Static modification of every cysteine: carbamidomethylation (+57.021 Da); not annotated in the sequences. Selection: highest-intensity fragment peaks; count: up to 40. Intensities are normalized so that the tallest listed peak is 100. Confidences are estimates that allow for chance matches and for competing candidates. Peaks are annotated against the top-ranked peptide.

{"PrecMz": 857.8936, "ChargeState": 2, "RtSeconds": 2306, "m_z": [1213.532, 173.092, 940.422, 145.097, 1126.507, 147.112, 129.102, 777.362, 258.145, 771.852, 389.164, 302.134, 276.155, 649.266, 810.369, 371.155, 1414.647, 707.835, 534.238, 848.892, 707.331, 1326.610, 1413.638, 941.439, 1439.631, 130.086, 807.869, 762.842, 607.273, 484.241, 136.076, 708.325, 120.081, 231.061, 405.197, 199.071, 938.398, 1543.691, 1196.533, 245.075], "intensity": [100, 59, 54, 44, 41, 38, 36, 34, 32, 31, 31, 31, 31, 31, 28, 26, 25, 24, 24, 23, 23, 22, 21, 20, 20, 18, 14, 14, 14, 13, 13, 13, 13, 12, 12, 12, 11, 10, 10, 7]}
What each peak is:
129.10	y_1-H2O
130.09	y_1-NH3
136.08	immonium Y
145.10	a_2
147.11	y_1
173.09	b_2
245.08	int DE
258.15	y_2-H2O
276.16	y_2
302.13	b_3
371.16	b_4-H2O
389.16	b_4
405.20	y_3
484.24	b_5-H2O
534.24	y_4
607.27	y_9²⁺
649.27	y_5
707.33	y_11²⁺
707.84	y_11²⁺+i
762.84	y_12-H2O²⁺
771.85	y_12²⁺
777.36	y_6
848.89	precursor-H2O²⁺
940.42	y_7
1126.51	y_8
1213.53	y_9
1326.61	y_10
1413.64	y_11
1414.65	y_11+i
1439.63	b_12
Best hit: TAESLSWYKDEEEK
ID confidence: 0.99
Next best: none in contention
Modified residues: none; Error: -0.4 ppm; Intensity explained: 86%; Bonds covered: 12 of 13; Organism: Homo sapiens; Order taken from the database: T1-A2

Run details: The sample was sourced from Homo sapiens. Conditions of this sample: strain: K562; treatment: none (nuclear proteome); extract: nuclear extract, FASP digest; method: label-free, SAX fractionation; fraction: SAX pH 3. The peptide ions were fragmented by HCD.